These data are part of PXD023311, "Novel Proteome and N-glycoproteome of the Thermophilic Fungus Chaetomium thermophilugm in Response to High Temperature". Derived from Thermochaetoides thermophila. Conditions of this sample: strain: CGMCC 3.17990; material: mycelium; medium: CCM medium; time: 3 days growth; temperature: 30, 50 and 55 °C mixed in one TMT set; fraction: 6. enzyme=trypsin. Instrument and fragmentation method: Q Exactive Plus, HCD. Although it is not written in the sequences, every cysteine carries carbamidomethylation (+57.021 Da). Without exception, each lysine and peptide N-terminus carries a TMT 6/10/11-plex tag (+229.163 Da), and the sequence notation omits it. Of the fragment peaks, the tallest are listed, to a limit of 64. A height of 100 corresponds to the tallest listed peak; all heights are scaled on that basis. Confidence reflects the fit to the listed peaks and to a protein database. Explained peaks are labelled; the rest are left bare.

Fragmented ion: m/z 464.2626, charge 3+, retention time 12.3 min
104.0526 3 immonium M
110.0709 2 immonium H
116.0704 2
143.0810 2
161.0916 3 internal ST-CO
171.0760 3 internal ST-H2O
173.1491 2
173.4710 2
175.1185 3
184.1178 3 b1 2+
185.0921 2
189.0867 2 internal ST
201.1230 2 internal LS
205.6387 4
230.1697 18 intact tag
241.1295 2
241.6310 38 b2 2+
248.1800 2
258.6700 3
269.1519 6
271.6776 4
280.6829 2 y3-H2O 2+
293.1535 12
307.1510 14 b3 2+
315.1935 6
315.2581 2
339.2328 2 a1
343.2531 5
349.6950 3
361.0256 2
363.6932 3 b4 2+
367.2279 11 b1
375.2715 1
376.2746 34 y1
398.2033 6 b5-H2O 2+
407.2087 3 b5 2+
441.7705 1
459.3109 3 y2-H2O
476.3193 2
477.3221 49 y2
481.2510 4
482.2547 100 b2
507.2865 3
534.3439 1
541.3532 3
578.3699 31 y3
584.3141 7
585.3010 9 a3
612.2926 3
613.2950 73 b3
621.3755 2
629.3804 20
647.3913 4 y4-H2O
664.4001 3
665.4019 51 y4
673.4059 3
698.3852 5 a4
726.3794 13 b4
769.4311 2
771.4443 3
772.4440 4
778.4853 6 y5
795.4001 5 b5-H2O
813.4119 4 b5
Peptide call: HDMLSTTK
Confidence in the match: 99%
PTMs: only the fixed ones
Molecular formula: C54[13C]8H105N13[15N]2O18S
Mass error: -2.3 ppm
Share of listed intensity explained: 80%
Bonds covered: 7 of 7
From protein: L-serine ammonia-lyase (CTHT_0061490, G0SFB8)
Taxon: Chaetomium thermophilum
Order not shown by the fragments: none